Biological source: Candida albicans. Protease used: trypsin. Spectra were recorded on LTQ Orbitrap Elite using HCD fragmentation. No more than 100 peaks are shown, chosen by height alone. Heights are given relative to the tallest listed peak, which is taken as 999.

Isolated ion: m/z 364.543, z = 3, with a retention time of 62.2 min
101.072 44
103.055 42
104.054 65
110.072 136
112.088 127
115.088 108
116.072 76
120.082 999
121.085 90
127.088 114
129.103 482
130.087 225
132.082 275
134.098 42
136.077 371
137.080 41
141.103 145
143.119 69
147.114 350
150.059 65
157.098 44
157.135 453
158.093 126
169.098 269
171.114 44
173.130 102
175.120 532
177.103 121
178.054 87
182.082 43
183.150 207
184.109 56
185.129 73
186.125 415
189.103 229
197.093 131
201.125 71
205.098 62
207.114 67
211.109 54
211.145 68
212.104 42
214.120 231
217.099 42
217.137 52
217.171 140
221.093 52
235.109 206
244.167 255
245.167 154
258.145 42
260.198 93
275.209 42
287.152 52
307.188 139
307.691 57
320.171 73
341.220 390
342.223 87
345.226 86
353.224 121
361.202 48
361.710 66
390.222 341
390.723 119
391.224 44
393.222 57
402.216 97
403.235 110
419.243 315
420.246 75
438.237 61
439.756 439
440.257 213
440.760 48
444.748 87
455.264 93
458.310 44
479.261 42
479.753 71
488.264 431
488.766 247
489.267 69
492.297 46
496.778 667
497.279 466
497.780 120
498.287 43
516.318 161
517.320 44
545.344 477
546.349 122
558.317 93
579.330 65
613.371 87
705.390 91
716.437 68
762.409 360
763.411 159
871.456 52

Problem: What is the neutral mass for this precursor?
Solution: The calculation (m/z − 1.00728) × 3 returns 1090.607 Da.

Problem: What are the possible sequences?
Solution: VNVGFRPFR, 99%

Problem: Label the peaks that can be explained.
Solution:
| m/z | ion |
|---|---|
| 112.09 | imm(R-NH3) |
| 120.08 | imm(F) |
| 121.09 | imm(F) isotope |
| 158.09 | y1-NH3+ |
| 175.12 | y1+ |
| 186.13 | a2+ |
| 197.09 | b2-NH3+ |
| 214.12 | b2+ |
| 361.20 | internal-GFR |
| 361.71 | y5++ |
| 390.22 | y6++ |
| 390.72 | y6++ isotope |
| 391.22 | y6++ 2nd isotope |
| 402.22 | y3-NH3+ |
| 419.24 | y3+ |
| 420.25 | y3+ isotope |
| 439.76 | y7++ |
| 440.26 | y7++ isotope |
| 440.76 | y7++ 2nd isotope |
| 488.26 | y8-NH3++ |
| 488.77 | y8-NH3++ isotope |
| 489.27 | y8-NH3++ 2nd isotope |
| 496.78 | y8++ |
| 497.28 | y8++ isotope |
| 497.78 | y8++ 2nd isotope |
| 498.29 | y8++ 3rd isotope |
| 558.32 | y4-NH3+ |
| 705.39 | y5-NH3+ |
| 762.41 | y6-NH3+ |
| 763.41 | y6-NH3+ isotope |

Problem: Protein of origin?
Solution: Dao1p (DAO1, A0A1D8PD33), residues 302 to 310.

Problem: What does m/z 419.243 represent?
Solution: m/z 419.243 represents y3+, namely the last 3 residues (PFR), charge 1+.